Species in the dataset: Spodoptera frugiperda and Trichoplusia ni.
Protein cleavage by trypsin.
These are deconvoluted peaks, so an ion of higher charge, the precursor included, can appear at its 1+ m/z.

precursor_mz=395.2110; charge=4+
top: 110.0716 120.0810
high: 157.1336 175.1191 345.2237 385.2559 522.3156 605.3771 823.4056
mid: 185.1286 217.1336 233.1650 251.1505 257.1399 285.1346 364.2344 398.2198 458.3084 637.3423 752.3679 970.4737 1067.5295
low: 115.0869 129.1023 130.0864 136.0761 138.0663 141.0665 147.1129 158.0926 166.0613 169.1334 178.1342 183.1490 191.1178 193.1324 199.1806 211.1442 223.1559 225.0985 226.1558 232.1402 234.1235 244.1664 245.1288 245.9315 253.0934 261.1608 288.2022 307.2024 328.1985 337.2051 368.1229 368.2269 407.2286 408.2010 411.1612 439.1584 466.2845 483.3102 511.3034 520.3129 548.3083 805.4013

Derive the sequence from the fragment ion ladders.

Given a precursor m/z of 395.2110 and a charge of 4+, the neutral mass equals 1576.815 Da.

y ladder, read from the C-terminal end, beginning with water plus a proton (19.018):
y1 175.1191: +156.1013 = R
y2 288.2022: +113.0831 = L/I
y3 385.2559: +97.0537 = P
y4 522.3156: +137.0597 = H
y5 637.3423: +115.0267 = D
y6 752.3679: +115.0256 = D
y7 823.4056: +71.0377 = A
y8 970.4737: +147.0681 = F
y9 1067.5295: +97.0558 = P
Remaining mass between the last y ion and MH+: 510.29 = an unassigned stretch

b-ion series, N-terminus onward, starting at 1.007 (a proton):
b 364.2344: +363.2271 = an unassigned stretch
b 511.3034: +147.0690 = F

Combined: [363.2271 Da]FPFADDHPLR. These steps give only the mass of each gap. Read L as L or I.

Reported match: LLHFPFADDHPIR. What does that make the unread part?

363.2271: LLH, 363.227 by calculation
The whole peptide comes to 1576.815 Da, against 1576.815 measured.

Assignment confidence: 0.98
Fragment ions: 110.07 is Imm-H, 120.08 is Imm-F, 158.09 is y1-NH3, 175.12 is y1, 183.15 is internal-PI-CO, 193.13 is y3 2+, 199.18 is a2, 211.14 is internal-PI, 217.13 is internal-FP-CO, 223.16 is internal-LH-CO, 225.10 is internal-DH-CO, 245.13 is internal-FP, 251.15 is internal-LH, 253.09 is internal-DH, 257.14 is internal-HF-CO, 285.13 is internal-HF, 288.20 is y2, 364.23 is b3, 368.12 is internal-DDH, 368.23 is y3-NH3, 385.26 is y3, 398.22 is internal-LHF, 439.16 is internal-ADDH, 483.31 is a4, 511.30 is b4, 522.32 is y4, 637.34 is y5, 752.37 is y6, 805.40 is y7-H2O, 823.41 is y7, 970.47 is y8, 1067.53 is y9